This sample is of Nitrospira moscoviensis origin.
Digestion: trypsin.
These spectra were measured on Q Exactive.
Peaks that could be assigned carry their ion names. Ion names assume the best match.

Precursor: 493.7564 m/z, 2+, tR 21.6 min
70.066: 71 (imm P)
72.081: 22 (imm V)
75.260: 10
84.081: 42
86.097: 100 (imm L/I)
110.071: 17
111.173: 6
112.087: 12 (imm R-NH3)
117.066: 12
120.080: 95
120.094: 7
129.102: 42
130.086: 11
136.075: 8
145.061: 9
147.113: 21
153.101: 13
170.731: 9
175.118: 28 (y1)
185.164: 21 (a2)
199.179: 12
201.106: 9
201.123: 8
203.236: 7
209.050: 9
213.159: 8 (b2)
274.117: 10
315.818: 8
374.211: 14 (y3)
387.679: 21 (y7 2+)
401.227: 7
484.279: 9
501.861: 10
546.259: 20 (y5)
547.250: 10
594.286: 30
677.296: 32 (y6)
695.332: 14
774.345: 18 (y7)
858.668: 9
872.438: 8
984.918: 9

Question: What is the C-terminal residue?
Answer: That is arginine (R).

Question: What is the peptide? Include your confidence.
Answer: IVPMGDQAR 0.99

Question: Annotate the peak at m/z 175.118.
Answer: The peak at m/z 175.118 belongs to y1, i.e. the last residue (R), charge 1+.

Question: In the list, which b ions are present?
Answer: b2.

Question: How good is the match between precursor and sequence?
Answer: -3.3 ppm, based on a calculated m/z of 493.7580.

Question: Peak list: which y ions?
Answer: y1, y3, y5, y6 and y7.